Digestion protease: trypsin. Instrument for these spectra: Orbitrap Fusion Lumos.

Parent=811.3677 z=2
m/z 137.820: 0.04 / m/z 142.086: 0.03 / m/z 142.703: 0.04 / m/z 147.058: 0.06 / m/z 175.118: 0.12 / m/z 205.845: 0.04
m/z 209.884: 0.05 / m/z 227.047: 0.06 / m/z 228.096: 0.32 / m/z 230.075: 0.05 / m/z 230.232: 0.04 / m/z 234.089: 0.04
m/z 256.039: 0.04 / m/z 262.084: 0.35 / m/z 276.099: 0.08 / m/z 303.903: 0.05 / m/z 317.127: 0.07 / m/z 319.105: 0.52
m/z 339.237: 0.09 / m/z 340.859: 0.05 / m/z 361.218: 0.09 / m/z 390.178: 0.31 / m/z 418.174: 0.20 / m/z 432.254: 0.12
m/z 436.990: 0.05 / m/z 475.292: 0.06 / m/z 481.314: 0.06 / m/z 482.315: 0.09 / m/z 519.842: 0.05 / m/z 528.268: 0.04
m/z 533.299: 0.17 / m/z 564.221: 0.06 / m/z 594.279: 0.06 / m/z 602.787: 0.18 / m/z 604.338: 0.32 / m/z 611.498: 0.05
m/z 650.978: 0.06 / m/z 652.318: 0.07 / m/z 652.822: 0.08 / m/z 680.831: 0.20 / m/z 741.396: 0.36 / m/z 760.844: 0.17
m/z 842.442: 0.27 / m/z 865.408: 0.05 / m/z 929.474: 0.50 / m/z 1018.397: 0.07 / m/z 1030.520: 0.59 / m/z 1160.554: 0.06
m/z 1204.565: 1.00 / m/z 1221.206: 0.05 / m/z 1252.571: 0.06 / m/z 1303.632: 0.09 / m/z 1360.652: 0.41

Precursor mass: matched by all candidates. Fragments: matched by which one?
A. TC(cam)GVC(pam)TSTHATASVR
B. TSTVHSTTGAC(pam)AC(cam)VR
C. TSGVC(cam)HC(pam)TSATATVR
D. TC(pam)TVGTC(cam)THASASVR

A. Matching the b and y ions to the spectrum gives 20 for A, 2 for B, 2 for C and 5 for D.

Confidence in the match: 0.90
Annotation: 175.12 (y1) | 234.09 (a2) | 262.08 (b2) | 276.10 (internal C(pam)T) | 317.13 (internal C(cam)GV) | 319.11 (b3) | 361.22 (y3) | 390.18 (a4) | 418.17 (b4) | 432.25 (y4) | 533.30 (y5) | 594.28 (y11-NH3²⁺) | 602.79 (y11²⁺) | 604.34 (y6) | 652.32 (y12²⁺) | 652.82 (y12²⁺ M+1) | 680.83 (y13²⁺) | 741.40 (y7) | 760.84 (y14²⁺) | 842.44 (y8) | 929.47 (y9) | 1018.40 (b9) | 1030.52 (y10) | 1204.57 (y11) | 1303.63 (y12) | 1360.65 (y13)